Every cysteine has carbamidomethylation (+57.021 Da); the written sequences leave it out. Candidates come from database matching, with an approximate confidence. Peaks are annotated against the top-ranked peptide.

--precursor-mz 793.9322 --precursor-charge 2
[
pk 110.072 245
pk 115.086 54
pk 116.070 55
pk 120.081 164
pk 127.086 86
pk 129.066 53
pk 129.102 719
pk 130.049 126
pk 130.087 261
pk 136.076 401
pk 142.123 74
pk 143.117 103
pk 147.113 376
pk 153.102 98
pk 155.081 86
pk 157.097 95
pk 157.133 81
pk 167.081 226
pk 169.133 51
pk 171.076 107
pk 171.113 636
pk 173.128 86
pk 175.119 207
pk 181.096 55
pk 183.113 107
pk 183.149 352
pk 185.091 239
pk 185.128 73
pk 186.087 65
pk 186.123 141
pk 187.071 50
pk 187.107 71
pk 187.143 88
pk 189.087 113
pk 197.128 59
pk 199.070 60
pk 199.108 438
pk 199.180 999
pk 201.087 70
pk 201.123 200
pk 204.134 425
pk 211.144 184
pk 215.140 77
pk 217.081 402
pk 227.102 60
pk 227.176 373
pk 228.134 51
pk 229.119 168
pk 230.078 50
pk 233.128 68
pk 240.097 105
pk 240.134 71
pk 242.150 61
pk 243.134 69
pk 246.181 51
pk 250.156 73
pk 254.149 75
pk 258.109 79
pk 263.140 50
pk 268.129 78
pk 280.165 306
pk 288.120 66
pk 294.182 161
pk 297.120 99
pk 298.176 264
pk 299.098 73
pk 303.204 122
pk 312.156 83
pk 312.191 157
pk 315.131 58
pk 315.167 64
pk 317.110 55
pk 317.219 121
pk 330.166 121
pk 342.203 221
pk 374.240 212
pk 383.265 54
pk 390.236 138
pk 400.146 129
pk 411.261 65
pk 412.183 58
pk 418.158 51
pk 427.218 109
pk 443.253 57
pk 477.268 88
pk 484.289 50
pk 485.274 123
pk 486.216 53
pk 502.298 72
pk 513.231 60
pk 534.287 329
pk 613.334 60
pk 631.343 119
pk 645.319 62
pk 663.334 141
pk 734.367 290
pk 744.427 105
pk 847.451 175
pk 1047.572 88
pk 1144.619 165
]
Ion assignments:
| m/z | ion |
|---|---|
| 199.180 | a2 |
| 129.102 | y1-H2O |
| 147.113 | y1 |
| 227.176 | b2 |
| 534.287 | y6 |
| 280.165 | int(PSL-H2O) |
| 734.367 | y8 |
| 298.176 | int(PSL) |
| 130.087 | y1-NH3 |
| 342.203 | b3 |
| 847.451 | y9 |
| 1144.619 | y12 |
| 663.334 | y7 |
| 390.236 | y4 |
| 303.204 | y3 |
| 330.166 | int(LDT) |
| 427.218 | int(LDTP) |
| 240.097 | int(AEG-H2O) |
| 477.268 | y5 |
| 1047.572 | y11 |
| 312.156 | int(LDT-H2O) |
| 258.109 | int(AEG) |
| 411.261 | int(PSLL) |
| 645.319 | y7-H2O |
| 443.253 | b4 |
| 246.181 | y2 |
What it could be: {"ILDTPSLLAEGSSGVK": "99%"}
Monoisotopic mass: 1585.8563 Da | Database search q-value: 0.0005 | Measured neutral mass: 1585.850 Da | Order not shown by the fragments: S6-L7

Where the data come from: Protease for the digest: trypsin. Dissociation method: HCD.